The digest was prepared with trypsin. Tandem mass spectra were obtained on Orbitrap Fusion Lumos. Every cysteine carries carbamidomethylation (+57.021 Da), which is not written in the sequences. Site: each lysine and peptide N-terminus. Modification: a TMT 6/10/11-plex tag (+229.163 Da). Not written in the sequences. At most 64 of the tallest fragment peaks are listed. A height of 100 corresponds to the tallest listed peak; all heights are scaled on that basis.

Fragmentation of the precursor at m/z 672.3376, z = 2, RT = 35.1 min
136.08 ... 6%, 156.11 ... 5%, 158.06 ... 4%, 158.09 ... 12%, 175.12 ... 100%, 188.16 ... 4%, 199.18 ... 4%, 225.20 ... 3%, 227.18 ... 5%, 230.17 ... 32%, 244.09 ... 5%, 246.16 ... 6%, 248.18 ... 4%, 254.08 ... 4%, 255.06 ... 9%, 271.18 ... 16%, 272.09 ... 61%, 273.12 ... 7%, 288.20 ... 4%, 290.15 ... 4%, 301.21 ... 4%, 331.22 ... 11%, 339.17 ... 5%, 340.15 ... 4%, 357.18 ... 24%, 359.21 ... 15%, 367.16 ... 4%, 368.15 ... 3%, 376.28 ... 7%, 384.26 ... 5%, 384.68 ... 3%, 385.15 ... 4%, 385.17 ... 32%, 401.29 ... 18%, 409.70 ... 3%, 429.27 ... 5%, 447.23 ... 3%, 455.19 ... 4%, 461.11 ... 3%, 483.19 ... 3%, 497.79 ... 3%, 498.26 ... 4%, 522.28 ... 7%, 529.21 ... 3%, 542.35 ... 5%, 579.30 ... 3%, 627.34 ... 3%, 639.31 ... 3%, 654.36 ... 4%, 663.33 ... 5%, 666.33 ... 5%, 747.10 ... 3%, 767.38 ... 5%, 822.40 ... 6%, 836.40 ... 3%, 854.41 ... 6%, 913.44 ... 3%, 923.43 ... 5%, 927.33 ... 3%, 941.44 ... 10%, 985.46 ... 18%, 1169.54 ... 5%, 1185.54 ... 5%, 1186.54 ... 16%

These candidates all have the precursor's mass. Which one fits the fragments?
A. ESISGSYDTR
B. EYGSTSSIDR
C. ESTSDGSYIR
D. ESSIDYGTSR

Choice B (EYGSTSSIDR).

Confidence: confident, 99%
Ion assignments:
136.08,Y immonium
158.09,y1-17
175.12,y1
230.17,tag ion
273.12,y2-17
290.15,y2
331.22,a1
359.21,b1
522.28,b2
579.30,b3
663.33,parent-18^2+
666.33,b4
767.38,b5
822.40,y8
836.40,b6-18
854.41,b6
923.43,b7-18
941.44,b7
985.46,y9
1169.54,b9